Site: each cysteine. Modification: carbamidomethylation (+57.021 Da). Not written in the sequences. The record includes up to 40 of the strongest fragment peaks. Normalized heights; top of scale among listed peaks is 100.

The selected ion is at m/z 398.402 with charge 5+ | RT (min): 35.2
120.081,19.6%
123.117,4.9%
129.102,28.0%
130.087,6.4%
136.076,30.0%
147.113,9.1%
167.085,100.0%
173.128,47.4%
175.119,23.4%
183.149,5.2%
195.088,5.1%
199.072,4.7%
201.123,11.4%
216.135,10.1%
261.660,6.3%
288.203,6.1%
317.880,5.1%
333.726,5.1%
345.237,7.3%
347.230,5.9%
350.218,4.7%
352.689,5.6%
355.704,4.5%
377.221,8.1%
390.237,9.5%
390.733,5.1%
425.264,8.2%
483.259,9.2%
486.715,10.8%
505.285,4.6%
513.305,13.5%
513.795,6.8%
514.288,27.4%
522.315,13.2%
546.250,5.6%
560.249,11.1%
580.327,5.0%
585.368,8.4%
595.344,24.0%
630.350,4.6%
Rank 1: HGEHERPEFIAYPHLR
Confidence: 90%
PTMs: none
Molecular formula: C90H130N28O24
Calculated monoisotopic mass: 1986.9813 Da
Share of listed intensity explained: 26%
Cleavages seen: 7 of 15
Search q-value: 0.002
Protein: Cytochrome c oxidase subunit 6A1, mitochondrial (COX6A1, P12074)
Location: 63-78
Organism: Homo sapiens
Measured neutral mass: 1986.974 Da
Residues the ladder does not order: H1-G2, E3-E8, I10-Y12
Labelled peaks: 120.081: imm. F, 136.076: imm. Y, 175.119: y1, 195.088: b2, 261.660: y4^2, 288.203: y2, 425.264: y3, 486.715: b8^2, 505.285: y4-NH3, 522.315: y4, 560.249: b9^2

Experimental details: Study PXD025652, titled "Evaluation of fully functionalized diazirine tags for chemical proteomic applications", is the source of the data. This sample is of Homo sapiens origin. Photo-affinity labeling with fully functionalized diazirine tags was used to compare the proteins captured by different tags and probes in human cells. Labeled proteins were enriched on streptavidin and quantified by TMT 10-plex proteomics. Enzyme: trypsin. Acquisition details: instrument Orbitrap Fusion Lumos, fragmentation HCD.